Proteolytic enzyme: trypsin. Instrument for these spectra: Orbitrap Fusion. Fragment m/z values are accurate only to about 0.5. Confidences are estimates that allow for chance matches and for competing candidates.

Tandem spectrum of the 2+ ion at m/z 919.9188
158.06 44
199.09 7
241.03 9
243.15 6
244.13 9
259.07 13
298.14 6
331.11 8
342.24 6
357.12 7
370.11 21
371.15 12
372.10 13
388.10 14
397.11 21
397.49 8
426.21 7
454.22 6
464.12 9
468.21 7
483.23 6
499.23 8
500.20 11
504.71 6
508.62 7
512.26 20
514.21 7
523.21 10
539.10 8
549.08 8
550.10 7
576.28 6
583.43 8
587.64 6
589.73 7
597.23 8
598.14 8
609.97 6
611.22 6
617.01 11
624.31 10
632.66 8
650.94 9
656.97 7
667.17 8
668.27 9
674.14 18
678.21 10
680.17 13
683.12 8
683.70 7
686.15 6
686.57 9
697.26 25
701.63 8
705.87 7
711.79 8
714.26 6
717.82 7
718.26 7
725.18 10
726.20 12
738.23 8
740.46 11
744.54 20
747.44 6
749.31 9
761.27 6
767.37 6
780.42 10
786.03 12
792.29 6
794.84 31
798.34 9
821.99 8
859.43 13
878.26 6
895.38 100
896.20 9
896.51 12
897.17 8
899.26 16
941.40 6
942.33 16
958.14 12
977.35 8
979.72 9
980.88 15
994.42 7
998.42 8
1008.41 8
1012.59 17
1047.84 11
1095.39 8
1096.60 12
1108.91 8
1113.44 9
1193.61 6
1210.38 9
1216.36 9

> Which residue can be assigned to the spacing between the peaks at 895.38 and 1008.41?
The peaks are 113.03 apart, matching leucine or isoleucine (L/I) with residue mass 113.08.

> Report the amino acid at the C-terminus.
K, lysine.

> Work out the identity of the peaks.
397.11  y3 +YSK
512.26  y4 +D
697.26  y6 +NA
798.34  y7 +T
895.38  y8 +P
1008.41  y9 +L
504.71  y9^2+
1095.39  y10 +S
259.07  b2 +EE
388.10  b3 +E
241.03  b2-H2O
370.11  b3-H2O
483.23  b4-H2O
726.20  b6-H2O or y13^2+
896.20  y8 13C

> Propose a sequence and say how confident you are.
  EEELENSLPTNADYSK | 0.99

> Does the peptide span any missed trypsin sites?
No missed cleavages.

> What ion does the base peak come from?
The peak at m/z 895.38 is y8: the last 8 residues (PTNADYSK), charge 1+.

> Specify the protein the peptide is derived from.
DNA mismatch repair protein MutS (mutS, Q10YG4), residues 17 to 32.

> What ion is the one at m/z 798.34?
The signal at m/z 798.34 is annotated y7: the last 7 residues (TNADYSK), charge 1+.